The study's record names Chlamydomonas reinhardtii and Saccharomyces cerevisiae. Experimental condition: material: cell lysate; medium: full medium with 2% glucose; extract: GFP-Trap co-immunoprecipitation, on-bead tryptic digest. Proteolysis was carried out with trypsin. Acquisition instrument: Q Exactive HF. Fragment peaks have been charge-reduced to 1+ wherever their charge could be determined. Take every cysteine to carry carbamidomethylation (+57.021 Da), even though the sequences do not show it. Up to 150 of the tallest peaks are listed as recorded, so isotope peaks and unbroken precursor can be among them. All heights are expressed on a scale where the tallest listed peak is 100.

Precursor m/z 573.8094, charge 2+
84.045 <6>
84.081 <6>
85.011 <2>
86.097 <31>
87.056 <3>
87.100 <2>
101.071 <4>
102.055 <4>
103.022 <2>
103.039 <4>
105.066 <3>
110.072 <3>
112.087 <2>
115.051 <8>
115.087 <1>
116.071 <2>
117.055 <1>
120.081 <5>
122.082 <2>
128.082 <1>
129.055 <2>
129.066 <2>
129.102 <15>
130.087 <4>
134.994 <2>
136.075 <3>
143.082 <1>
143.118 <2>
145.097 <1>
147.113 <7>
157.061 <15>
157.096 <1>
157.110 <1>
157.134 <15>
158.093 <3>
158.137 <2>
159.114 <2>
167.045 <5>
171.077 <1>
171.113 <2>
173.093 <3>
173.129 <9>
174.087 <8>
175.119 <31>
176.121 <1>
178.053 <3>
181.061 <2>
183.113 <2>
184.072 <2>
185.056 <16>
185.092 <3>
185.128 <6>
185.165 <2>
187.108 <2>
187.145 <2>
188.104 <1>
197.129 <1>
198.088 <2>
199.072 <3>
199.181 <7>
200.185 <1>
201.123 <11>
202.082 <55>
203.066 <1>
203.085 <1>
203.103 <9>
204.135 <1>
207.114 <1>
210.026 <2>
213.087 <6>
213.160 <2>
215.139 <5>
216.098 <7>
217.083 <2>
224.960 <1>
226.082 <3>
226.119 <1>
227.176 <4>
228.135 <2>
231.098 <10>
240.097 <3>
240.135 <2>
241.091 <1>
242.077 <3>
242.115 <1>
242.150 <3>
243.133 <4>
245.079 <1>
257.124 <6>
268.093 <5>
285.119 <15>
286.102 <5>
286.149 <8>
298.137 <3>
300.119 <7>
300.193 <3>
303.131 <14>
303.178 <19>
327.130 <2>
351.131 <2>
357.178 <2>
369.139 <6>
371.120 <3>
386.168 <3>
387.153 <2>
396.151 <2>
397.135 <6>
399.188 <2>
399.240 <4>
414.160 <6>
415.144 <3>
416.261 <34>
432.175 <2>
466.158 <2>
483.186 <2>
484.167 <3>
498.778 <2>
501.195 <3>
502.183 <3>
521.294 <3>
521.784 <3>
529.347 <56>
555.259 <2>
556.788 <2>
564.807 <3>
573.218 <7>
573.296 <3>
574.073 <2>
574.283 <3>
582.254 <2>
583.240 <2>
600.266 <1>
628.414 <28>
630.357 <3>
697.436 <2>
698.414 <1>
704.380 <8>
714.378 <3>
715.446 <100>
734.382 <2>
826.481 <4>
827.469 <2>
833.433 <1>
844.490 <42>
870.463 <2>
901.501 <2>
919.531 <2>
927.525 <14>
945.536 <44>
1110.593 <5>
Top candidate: SNTESVLLQR (almost certain)
Theoretical neutral mass: 1145.6041 Da
Matched intensity: 68%
Species: Saccharomyces cerevisiae
Fragment ions:
y1 175.119
y2 303.178
y3 416.261
y4 529.347
y5 628.414
y6 715.446
y7 844.490
y8 945.536
b2 202.082
b3 303.131
b4 432.175
y1-H2O 157.110
y1-NH3 158.093
y2-NH3 286.149
y6-H2O 697.436
y6-NH3 698.414
y7-H2O 826.481
y7-NH3 827.469
y8-H2O 927.525
y9-H2O++ 521.294
y9-NH3++ 521.784
b2-H2O 184.072
b2-NH3 185.056
b3-H2O 285.119
b3-NH3 286.102
b4-H2O 414.160
b4-NH3 415.144
b5-H2O 501.195
b5-NH3 502.183
b6-H2O 600.266
a2 174.087
p-H2O++ 564.807
int(SV-CO) 159.114
int(VL-CO) 185.165
int(SV) 187.108
int(NT-CO) 188.104
int(NT-H2O) 198.088
int(ES-H2O) 199.072
int(LL-CO) 199.181
int(TE-CO) 203.103
int(TE-H2O) 213.087
int(VL) 213.160
int(NT) 216.098
int(ES) 217.083
int(LL) 227.176
int(TE) 231.098
int(LQ) 242.150
int(SVL) 300.193
imm(E-H2O) 84.045
imm(L/I) 86.097
imm(N) 87.056
imm(Q) 101.071
imm(E) 102.055
imm(R-NH3) 112.087
imm(L/I) iso1 87.100
y1 iso1 176.121
int(LL-CO) iso1 200.185
b2 iso1 203.085